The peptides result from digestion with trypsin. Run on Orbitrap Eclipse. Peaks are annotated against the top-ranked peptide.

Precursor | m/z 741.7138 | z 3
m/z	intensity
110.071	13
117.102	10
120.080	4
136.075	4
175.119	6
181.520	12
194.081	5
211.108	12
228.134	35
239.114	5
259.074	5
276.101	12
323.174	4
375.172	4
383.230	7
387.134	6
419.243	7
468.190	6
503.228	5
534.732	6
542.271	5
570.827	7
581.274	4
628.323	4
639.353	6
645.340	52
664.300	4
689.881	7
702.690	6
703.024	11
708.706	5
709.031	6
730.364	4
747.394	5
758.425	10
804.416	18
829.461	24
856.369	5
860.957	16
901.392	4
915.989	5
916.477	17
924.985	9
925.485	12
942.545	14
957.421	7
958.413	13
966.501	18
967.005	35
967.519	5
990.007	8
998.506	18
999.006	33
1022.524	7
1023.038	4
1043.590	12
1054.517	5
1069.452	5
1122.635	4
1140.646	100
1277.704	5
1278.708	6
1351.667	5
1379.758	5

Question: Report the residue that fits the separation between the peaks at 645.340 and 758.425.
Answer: With a residue mass of 113.084, leucine or isoleucine (L/I) matches the gap of 113.085.

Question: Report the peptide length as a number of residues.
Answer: Residue count: 19.

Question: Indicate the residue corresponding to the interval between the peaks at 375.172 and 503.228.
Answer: The residue mass of glutamine (Q) is 128.059, which matches the gap of 128.056.

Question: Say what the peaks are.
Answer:
- imm. H, 110.071
- y(1), 175.119
- b(2)-NH3, 211.108
- b(2), 228.134
- int. TH, 239.114
- int. QM(+15.99), 276.101
- y(5)(2+), 323.174
- b(3), 375.172
- int. PTIA, 383.230
- y(3), 419.243
- b(4), 503.228
- y(10)(2+), 570.827
- y(11)(2+), 639.353
- y(5), 645.340
- y(12)(2+), 689.881
- y(13)(2+), 747.394
- y(6), 758.425
- y(14)(2+), 804.416
- y(7), 829.461
- y(15)(2+), 860.957
- y(16)-H2O(2+), 915.989
- y(16)-NH3(2+), 916.477
- y(16)(2+), 924.985
- y(16)(2+) M+1, 925.485
- y(8), 942.545
- y(17)-CH4SO(2+), 966.501
- y(17)-CH4SO(2+) M+1, 967.005
- y(17)(2+), 998.506
- y(17)(2+) M+1, 999.006
- y(9), 1043.590
- y(10)-H2O, 1122.635
- y(10), 1140.646
- y(11), 1277.704
- y(11) M+1, 1278.708

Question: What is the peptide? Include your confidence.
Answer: VQM(+15.99)QLNDTHPTIAIPELMR - near certain, 99%